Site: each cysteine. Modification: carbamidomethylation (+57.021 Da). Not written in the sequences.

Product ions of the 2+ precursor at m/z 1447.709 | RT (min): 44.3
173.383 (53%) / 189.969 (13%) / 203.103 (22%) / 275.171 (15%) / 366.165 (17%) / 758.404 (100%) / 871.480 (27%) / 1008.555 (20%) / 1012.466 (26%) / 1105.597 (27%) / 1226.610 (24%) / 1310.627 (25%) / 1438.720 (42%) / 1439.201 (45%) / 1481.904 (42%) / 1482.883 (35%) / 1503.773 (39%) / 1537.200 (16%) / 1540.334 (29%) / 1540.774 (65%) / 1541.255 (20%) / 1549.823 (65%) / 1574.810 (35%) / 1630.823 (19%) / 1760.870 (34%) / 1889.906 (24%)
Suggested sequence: GSIANASGALYEWAGGYAFHLPTVADAGK
How sure: highly likely
Could also be: none in contention
Molecular formula: C132H192N34O40
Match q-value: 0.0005
Protein: Uncharacterized protein (FEAC_09450, A0A0D8FVC6)
Stretches of unproven order: G1-N5, A6-Y11, G15-F19, P22-D26, A27-K29
Fragment assignments:
173.383 (53%) ? / 189.969 (13%) ? / 203.103 (22%) ? / 275.171 (15%) y3 / 366.165 (17%) ? / 758.404 (100%) y8 / 871.480 (27%) y9 / 1008.555 (20%) y10 / 1012.466 (26%) b20 2+ / 1105.597 (27%) ? / 1226.610 (24%) y24 2+ / 1310.627 (25%) b26 2+ / 1438.720 (42%) p-H2O 2+ / 1439.201 (45%) p-NH3 2+ / 1481.904 (42%) ? / 1482.883 (35%) ? / 1503.773 (39%) y15 / 1537.200 (16%) ? / 1540.334 (29%) ? / 1540.774 (65%) ? / 1541.255 (20%) ? / 1549.823 (65%) ? / 1574.810 (35%) y16 / 1630.823 (19%) ? / 1760.870 (34%) y17 / 1889.906 (24%) y18

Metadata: The sample derives from Ferrimicrobium acidiphilum DSM 19497. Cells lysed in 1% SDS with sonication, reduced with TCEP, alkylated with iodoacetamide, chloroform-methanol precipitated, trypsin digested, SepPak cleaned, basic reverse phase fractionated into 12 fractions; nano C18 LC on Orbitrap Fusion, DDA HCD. Sample conditions: strain: DSM 19497; material: cells. Proteolysis: trypsin. Note that the data were acquired on Orbitrap Fusion with HCD fragmentation.